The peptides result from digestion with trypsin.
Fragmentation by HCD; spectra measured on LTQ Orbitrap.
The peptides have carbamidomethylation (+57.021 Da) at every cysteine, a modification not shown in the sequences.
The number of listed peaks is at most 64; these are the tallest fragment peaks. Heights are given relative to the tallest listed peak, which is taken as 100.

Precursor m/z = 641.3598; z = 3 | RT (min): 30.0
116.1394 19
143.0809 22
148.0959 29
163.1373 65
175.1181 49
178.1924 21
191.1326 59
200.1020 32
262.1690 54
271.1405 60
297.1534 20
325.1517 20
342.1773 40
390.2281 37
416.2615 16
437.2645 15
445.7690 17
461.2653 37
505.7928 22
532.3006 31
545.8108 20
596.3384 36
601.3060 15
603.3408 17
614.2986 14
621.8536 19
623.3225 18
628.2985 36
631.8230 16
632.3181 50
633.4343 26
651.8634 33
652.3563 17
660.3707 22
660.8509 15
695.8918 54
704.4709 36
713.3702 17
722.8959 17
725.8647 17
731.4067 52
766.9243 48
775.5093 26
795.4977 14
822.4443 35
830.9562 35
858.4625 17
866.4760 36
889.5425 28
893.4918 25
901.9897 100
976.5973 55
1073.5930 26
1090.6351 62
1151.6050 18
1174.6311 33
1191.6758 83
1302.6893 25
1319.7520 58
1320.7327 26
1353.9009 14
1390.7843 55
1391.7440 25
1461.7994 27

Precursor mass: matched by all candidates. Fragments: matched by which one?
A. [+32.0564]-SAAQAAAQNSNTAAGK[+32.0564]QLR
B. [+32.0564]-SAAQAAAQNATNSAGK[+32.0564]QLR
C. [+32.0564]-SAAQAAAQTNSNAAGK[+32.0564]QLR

Answer: C

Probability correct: 0.90
Fragment annotation:
y18^2	901.99
y11	1191.68
a2	163.14
y10	1090.64
internal AAQ	271.14
b2	191.13
y12	1319.75
y13	1390.78
y9	976.60
y13^2	695.89
b3	262.17
b8	731.41
y1	175.12
y15^2	766.92
internal AAQA	342.18
b5	461.27
b4	390.23
y11^2	596.34
y6	704.47
y17^2	866.48
y16-17^2	822.44
y16^2	830.96
y11-17	1174.63
y12-17^2	651.86
internal AQ	200.10
b6	532.30
y8	889.54
y14	1461.80
y7	775.51
y10-17	1073.59
y5	633.43
y12-17	1302.69
y18-17^2	893.49
internal AA	143.08
y12^2	660.37
y10^2	545.81
y14-17^2	722.90
b7	603.34
y3	416.26